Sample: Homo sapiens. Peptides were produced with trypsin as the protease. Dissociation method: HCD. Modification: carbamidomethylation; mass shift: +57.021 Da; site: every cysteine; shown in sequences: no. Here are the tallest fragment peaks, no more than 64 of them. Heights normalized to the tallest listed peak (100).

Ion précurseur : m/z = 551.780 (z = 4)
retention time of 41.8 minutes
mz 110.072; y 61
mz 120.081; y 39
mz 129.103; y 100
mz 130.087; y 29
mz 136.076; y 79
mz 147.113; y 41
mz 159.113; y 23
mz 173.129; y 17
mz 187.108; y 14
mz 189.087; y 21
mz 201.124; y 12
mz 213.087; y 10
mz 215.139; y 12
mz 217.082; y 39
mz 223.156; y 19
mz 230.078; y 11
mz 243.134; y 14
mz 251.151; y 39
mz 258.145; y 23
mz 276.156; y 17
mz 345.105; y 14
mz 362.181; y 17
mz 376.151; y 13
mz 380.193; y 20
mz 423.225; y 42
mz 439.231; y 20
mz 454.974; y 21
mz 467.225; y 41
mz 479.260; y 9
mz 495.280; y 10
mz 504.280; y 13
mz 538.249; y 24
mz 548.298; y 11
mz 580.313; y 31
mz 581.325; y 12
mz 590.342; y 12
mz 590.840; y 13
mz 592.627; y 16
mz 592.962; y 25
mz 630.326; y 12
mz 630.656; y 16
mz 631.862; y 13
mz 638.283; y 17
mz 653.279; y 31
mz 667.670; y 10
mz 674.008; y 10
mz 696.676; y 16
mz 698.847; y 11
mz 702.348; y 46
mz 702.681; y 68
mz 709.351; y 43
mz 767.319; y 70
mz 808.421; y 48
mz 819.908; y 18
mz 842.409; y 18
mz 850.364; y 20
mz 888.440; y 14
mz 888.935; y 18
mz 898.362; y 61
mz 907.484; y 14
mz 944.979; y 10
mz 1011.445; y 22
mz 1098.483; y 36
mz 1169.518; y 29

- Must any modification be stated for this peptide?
  None.

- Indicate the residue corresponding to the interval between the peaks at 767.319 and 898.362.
  The gap is 131.043, which matches methionine (M), residue mass 131.040.

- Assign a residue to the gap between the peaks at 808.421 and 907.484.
  The interval measures 99.063 and matches valine (V), residue mass 99.068.

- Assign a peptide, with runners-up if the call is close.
  VSELHLEVKASLMNDDFEK (0.99)

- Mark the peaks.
  110.072: immonium H
120.081: immonium F
129.103: y1-H2O
130.087: y1-NH3
147.113: y1
159.113: a2
173.129: int(SL-CO)
187.108: b2
189.087: int(SE-CO)
201.124: int(SL)
215.139: int(EL-CO)
217.082: int(SE)
223.156: int(LH-CO)
230.078: int(ND)
243.134: int(EL)
251.151: int(LH)
258.145: y2-H2O
276.156: y2
345.105: int(NDD)
362.181: int(ELH-H2O)
380.193: int(ELH)
423.225: y3
467.225: int(SELH)
479.260: int(HLEV)
538.249: y4
592.627: y15³⁺
592.962: y15³⁺ iso1
630.326: y16³⁺
630.656: y16³⁺ iso1
653.279: y5
698.847: y12²⁺
702.348: y18³⁺
702.681: y18³⁺ iso1
767.319: y6
808.421: b7
819.908: y14²⁺
888.440: y15²⁺
888.935: y15²⁺ iso1
898.362: y7
907.484: b8
944.979: y16²⁺
1011.445: y8
1098.483: y9
1169.518: y10

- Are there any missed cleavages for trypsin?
  1; cleavage was missed after K9.

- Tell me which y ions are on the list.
  y1, y2, y3, y4, y5, y6, y7, y8, y9, y10, y12, y14, y15, y16 and y18.

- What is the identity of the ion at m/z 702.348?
  For m/z 702.348, the assignment is y18³⁺: the last 18 residues (SELHLEVKASLMNDDFEK), charge 3+.

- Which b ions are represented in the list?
  b2, b7 and b8.